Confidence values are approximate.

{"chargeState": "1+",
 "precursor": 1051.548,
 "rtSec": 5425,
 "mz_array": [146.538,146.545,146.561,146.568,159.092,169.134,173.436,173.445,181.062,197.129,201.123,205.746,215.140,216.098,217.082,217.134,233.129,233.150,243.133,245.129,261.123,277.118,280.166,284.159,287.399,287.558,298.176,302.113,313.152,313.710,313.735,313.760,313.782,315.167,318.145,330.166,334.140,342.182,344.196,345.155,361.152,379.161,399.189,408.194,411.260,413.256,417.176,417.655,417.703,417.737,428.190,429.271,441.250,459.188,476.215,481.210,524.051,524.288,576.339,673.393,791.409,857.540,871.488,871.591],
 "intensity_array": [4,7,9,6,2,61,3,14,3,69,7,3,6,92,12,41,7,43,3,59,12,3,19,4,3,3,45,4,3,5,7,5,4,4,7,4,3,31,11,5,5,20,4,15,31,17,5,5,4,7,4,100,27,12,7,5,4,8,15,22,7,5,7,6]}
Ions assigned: y2 +TL = 233.150, y4 +PV = 429.271, y5 +F = 576.339, y6 +P = 673.393, b2 +SQ = 216.098, b3 +Y = 379.161, b4 +P = 476.215, y2-H2O = 215.140, y4-H2O = 411.260, b4-NH3 = 459.188, int. PVT-H2O = 280.166, int. PVT = 298.176, int. PFP = 342.182, int. FPV = 344.196, int. YPF = 408.194, int. PFPV = 441.250
Putative peptide: SQYPFPVTL [0.99]
Modified residues: none | Formula: C51H74N10O14 | Intensity explained: 51% | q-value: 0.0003 | From protein: Rab GTPase-activating protein 1-like (RABGAP1L, Q5R372) | Species: Homo sapiens | Residues whose order the peaks leave open: S1-Q2, P6-V7, T8-L9

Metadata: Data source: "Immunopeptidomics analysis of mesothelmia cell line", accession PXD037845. The origin of the sample is Homo sapiens. The workflow contained no protease digestion step. Spectrometer: Orbitrap Fusion.